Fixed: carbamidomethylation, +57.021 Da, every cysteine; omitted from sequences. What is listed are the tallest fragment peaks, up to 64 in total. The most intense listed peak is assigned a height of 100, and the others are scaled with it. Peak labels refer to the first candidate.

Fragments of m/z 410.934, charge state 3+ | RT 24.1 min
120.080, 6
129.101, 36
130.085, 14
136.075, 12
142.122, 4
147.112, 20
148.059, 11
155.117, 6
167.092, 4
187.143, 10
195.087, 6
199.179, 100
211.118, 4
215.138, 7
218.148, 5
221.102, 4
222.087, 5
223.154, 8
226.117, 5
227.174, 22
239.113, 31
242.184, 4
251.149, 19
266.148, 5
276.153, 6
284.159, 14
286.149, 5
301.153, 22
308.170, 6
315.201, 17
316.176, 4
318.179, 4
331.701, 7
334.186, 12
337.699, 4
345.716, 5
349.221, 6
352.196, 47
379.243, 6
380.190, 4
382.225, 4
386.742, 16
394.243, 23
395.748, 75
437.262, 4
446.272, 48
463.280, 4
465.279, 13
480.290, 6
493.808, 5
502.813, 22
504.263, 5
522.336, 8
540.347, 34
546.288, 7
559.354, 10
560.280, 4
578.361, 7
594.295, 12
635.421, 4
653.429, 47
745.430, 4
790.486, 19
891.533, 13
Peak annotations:
147.112 y1 +K
218.148 y2 +A
315.201 y3 +P
540.347 y5 +KP
653.429 y6 +L
790.486 y7 +H
395.748 y7^2+
891.533 y8 +T
446.272 y8^2+
502.813 y9^2+ +I
559.354 y10^2+ +I
227.174 b2 +II
578.361 b5 +ITH
129.101 y1-H2O
130.085 y1-NH3
394.243 y4-H2O
437.262 y8-H2O^2+
493.808 y9-H2O^2+
199.179 a2
187.143 internal IT-CO
211.118 internal TH-CO
215.138 internal IT
221.102 internal TH-H2O
223.154 internal HL-CO
239.113 internal TH
242.184 internal LK
251.149 internal HL
266.148 internal PPA
334.186 internal ITH-H2O
352.196 internal ITH
379.243 internal HLK
465.279 internal IITH
480.290 internal THLK
Sequence: IIITHLKPPAK (confidence 99%)
Mods: none; Calculated monoisotopic mass: 1229.7860 Da; Matched intensity: 77%; Bond coverage: 9 of 10; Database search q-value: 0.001; Source protein: Cyclic-AMP phosphodiesterase (Fjoh_1224, A5FKL1); Neutral mass: 1229.780 Da; Residues whose order the peaks leave open: K7-P8

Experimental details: Biological source: Flavobacterium johnsoniae UW101. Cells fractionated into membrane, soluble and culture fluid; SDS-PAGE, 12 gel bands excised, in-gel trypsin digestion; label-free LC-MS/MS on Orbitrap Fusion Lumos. Sample details: strain: UW101; material: soluble fraction; extract: SDS-PAGE gel bands, trypsin digest. Protease used: trypsin. Instrument | Orbitrap Fusion Lumos.